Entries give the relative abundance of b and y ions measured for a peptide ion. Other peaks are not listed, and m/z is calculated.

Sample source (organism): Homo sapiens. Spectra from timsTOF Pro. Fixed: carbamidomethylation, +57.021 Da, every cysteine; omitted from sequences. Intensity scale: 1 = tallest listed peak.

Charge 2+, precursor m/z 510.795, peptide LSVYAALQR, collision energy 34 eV
ion 303.178: 0.465 <y(2)>
ion 416.262: 0.382 <y(3)>
ion 487.299: 0.339 <y(4)>
ion 558.336: 0.185 <y(5)>
ion 721.399: 1.000 <y(6)>
ion 820.468: 0.201 <y(7)>
ion 907.500: 0.161 <y(8)>

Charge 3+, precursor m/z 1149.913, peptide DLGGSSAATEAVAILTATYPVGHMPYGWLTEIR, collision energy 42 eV
ion 343.161: 0.736 <b(4)>
ion 430.193: 1.000 <b(5)>
ion 517.225: 0.604 <b(6)>
ion 518.293: 0.245 <y(4)>
ion 588.262: 0.830 <b(7)>
ion 659.299: 0.991 <b(8)>
ion 760.347: 0.481 <b(9)>
ion 828.422: 0.962 <y(14)^2>
ion 889.390: 0.472 <b(10)>
ion 909.953: 0.594 <y(15)^2>
ion 960.427: 0.604 <b(11)>
ion 960.477: 0.453 <y(16)^2>
ion 1046.520: 0.773 <y(18)^2>
ion 1059.495: 0.830 <b(12)>
ion 1130.532: 0.594 <b(13)>
ion 1134.594: 0.509 <y(9)>
ion 1195.122: 0.783 <y(21)^2>
ion 1243.616: 0.462 <b(14)>
ion 1244.656: 0.462 <y(22)^2>
ion 1344.696: 0.623 <y(24)^2>
ion 1581.800: 0.623 <y(30)^2>
ion 1655.836: 0.085 <y(14)>

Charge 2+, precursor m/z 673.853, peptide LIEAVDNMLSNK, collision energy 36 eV
ion 227.175: 0.596 <b(2)>
ion 348.188: 0.487 <y(3)>
ion 356.218: 0.526 <b(3)>
ion 427.255: 0.135 <b(4)>
ion 461.272: 0.327 <y(4)>
ion 592.312: 0.179 <y(5)>
ion 706.355: 0.814 <y(6)>
ion 821.382: 0.654 <y(7)>
ion 920.451: 0.308 <y(8)>
ion 991.488: 1.000 <y(9)>
ion 1120.530: 0.590 <y(10)>
ion 1233.614: 0.481 <y(11)>

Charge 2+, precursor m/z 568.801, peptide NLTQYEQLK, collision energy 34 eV
ion 517.298: 0.958 <y(4)>
ion 680.361: 0.803 <y(5)>
ion 808.420: 0.169 <y(6)>
ion 909.468: 1.000 <y(7)>
ion 1022.552: 0.944 <y(8)>

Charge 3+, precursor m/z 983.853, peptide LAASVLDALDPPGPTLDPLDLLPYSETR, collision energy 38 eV
ion 256.166: 0.459 <b(3)>
ion 343.198: 0.874 <b(4)>
ion 376.682: 0.765 <y(6)^2>
ion 492.241: 0.946 <y(4)>
ion 555.350: 0.558 <b(6)>
ion 652.348: 0.811 <y(11)^2>
ion 670.377: 0.720 <b(7)>
ion 709.862: 1.000 <y(12)^2>
ion 741.414: 0.207 <b(8)>
ion 752.357: 0.522 <y(6)>
ion 854.498: 0.531 <b(9)>
ion 865.441: 0.315 <y(7)>
ion 865.454: 0.261 <y(15)^2>
ion 893.965: 0.739 <y(16)^2>
ion 969.525: 0.847 <b(10)>
ion 978.525: 0.414 <y(8)>
ion 991.017: 0.982 <y(18)^2>
ion 1093.552: 0.090 <y(9)>
ion 1140.592: 0.207 <y(21)^2>
ion 1303.689: 0.973 <y(11)>
ion 1418.734: 0.459 <y(27)^2>

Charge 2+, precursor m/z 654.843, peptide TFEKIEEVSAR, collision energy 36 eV
ion 506.261: 0.464 <b(4)>
ion 561.299: 0.353 <y(5)>
ion 619.345: 0.346 <b(5)>
ion 690.342: 1.000 <y(6)>
ion 748.388: 0.274 <b(6)>
ion 803.426: 0.582 <y(7)>
ion 931.521: 0.059 <y(8)>
ion 1060.563: 0.314 <y(9)>

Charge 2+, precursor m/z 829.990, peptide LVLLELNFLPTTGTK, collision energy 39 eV
ion 213.160: 0.770 <b(2)>
ion 326.244: 0.373 <b(3)>
ion 406.230: 0.472 <y(4)>
ion 439.328: 0.397 <b(4)>
ion 568.370: 0.453 <b(5)>
ion 604.330: 1.000 <y(6)>
ion 681.455: 0.919 <b(6)>
ion 717.414: 0.919 <y(7)>
ion 795.497: 0.422 <b(7)>
ion 864.483: 0.149 <y(8)>
ion 942.566: 0.447 <b(8)>
ion 978.525: 0.714 <y(9)>
ion 1055.650: 0.317 <b(9)>
ion 1091.609: 0.174 <y(10)>
ion 1220.652: 0.603 <y(11)>
ion 1333.736: 0.851 <y(12)>
ion 1446.820: 0.124 <y(13)>

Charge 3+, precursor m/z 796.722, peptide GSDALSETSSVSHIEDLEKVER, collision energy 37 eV
ion 260.088: 0.861 <b(3)>
ion 331.125: 0.785 <b(4)>
ion 444.209: 0.340 <b(5)>
ion 531.241: 0.451 <b(6)>
ion 531.325: 0.549 <y(4)>
ion 634.336: 0.792 <y(10)^2>
ion 677.852: 0.618 <y(11)^2>
ion 770.902: 0.597 <y(13)^2>
ion 773.452: 0.340 <y(6)>
ion 814.418: 0.542 <y(14)^2>
ion 864.942: 1.000 <y(15)^2>
ion 888.479: 0.389 <y(7)>
ion 929.463: 0.993 <y(16)^2>
ion 972.979: 0.674 <y(17)^2>
ion 1017.521: 0.257 <y(8)>
ion 1029.521: 0.417 <y(18)^2>
ion 1065.040: 0.569 <y(19)^2>
ion 1130.605: 0.646 <y(9)>
ion 1267.664: 0.326 <y(10)>

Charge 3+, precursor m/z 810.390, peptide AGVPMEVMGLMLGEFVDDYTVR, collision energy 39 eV
ion 274.187: 0.447 <y(2)>
ion 375.235: 0.724 <y(3)>
ion 456.228: 0.296 <b(5)>
ion 538.298: 0.432 <y(4)>
ion 585.270: 0.292 <b(6)>
ion 653.325: 0.447 <y(5)>
ion 657.322: 0.166 <y(11)^2>
ion 768.352: 0.688 <y(6)>
ion 815.379: 0.055 <b(8)>
ion 867.421: 1.000 <y(7)>
ion 872.400: 0.437 <b(9)>
ion 985.485: 0.322 <b(10)>
ion 987.471: 0.292 <y(17)^2>
ion 1014.489: 0.241 <y(8)>
ion 1101.518: 0.271 <y(19)^2>
ion 1116.525: 0.477 <b(11)>
ion 1143.532: 0.156 <y(9)>
ion 1200.553: 0.186 <y(10)>
ion 1313.637: 0.151 <y(11)>
ion 1415.673: 0.101 <b(14)>
ion 1444.678: 0.266 <y(12)>